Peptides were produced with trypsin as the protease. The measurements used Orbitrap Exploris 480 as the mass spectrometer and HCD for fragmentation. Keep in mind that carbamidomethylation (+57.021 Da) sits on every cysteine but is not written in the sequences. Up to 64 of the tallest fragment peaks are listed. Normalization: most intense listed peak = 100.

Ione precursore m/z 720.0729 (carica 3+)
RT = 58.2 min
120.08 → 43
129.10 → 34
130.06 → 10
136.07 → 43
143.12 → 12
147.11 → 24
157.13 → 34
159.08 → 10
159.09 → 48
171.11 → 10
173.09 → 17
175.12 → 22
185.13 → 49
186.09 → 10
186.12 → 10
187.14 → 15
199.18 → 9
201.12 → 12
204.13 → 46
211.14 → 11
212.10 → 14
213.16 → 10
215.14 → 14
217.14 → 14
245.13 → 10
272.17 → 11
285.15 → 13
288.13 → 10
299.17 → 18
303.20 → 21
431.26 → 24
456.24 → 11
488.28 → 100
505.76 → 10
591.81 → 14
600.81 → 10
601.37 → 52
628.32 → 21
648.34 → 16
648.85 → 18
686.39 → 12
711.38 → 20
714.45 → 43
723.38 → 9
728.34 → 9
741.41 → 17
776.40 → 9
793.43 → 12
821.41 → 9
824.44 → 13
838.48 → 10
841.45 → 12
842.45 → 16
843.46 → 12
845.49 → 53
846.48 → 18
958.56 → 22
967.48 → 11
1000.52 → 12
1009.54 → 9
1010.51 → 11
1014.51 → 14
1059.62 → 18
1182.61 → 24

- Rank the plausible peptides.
  LAVGDTAITWATLMLLGGAVGK
Conf.: 99%
Lower-ranked matches: none

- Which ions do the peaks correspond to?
  y1-H2O (129.10); int AV-CO (143.12); y1 (147.11); a2 (157.13); Imm-W (159.09); int AV (171.11); int TA (173.09); b2 (185.13); int GGA (186.09); y2-H2O (186.12); int IT-CO (187.14); y2 (204.13); int IT (215.14); int LM-CO (217.14); int LM (245.13); int GGAV (285.15); int TW (288.13); int LGGA (299.17); y3 (303.20); y5 (431.26); b5 (456.24); y6 (488.28); y7 (601.37); b7 (628.32); y8 (714.45); b8 (741.41); b9-H2O (824.44); b9 (842.45); y17-NH3²⁺ (843.46); y9 (845.49); y10 (958.56); b10-H2O (1010.51); y11 (1059.62); b12-H2O (1182.61)

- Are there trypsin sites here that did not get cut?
  Missed cleavages: none.

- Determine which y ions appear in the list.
  y1, y2, y3, y5, y6, y7, y8, y9, y10 and y11.

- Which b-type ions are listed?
  b2, b5, b7, b8 and b9.